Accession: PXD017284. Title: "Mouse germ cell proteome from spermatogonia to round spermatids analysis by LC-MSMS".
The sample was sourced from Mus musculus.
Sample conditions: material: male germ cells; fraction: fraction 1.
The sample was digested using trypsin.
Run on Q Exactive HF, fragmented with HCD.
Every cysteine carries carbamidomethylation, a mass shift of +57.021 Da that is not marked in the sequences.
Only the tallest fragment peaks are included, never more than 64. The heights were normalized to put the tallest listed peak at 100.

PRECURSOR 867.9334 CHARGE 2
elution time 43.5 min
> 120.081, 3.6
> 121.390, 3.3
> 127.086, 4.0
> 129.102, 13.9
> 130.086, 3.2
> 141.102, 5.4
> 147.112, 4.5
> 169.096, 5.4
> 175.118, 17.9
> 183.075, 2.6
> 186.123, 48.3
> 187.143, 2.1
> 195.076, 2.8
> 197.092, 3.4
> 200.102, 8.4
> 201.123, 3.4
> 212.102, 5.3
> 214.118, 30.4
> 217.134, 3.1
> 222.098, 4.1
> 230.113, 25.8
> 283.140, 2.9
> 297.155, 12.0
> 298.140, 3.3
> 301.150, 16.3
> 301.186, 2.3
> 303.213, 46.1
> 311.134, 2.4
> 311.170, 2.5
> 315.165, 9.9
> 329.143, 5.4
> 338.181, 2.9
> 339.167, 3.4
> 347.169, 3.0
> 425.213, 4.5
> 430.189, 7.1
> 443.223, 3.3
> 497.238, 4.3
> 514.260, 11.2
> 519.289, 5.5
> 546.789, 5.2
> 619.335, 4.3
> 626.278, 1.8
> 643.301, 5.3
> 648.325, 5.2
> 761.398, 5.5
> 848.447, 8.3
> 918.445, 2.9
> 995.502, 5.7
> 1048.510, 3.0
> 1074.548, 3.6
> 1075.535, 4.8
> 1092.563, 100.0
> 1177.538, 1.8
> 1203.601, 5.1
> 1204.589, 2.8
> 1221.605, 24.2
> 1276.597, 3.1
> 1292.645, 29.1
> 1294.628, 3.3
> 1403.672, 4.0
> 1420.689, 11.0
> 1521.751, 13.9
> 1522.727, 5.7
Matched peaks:
- y(1), 175.118
- y(2), 303.213
- y(4), 519.289
- y(5), 648.325
- y(7), 848.447
- y(8), 995.502
- y(9), 1092.563
- y(9) 2+, 546.789
- y(10), 1221.605
- y(11), 1292.645
- y(12), 1420.689
- y(13), 1521.751
- b(2), 214.118
- b(3), 315.165
- b(4), 443.223
- b(5), 514.260
- b(6), 643.301
- y(9)-H2O, 1074.548
- y(9)-NH3, 1075.535
- y(10)-H2O, 1203.601
- y(10)-NH3, 1204.589
- y(12)-NH3, 1403.672
- b(2)-NH3, 197.092
- b(3)-H2O, 297.155
- b(3)-NH3, 298.140
- b(4)-H2O, 425.213
- b(5)-NH3, 497.238
- b(6)-NH3, 626.278
- a(2), 186.123
- int QA, 200.102
- int VT, 201.123
- int TQ-H2O, 212.102
- int TQ, 230.113
- int TQA-H2O, 283.140
- int TQA, 301.150
- int QAE-H2O, 311.134
- int QAE, 329.143
- int TQAE, 430.189
- imm. F, 120.081
Sequence: NVTQAEPFSLETDKR - 0.99
Calculated monoisotopic mass: 1733.8584 Da; Mass error: -3.6 ppm; Intensity explained: 84%; Cleavages seen: 11 of 14; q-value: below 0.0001; Protein match: Targeting protein for Xklp2 (Tpx2, A2APB8); Species: Mus musculus; Measured neutral mass: 1733.852 Da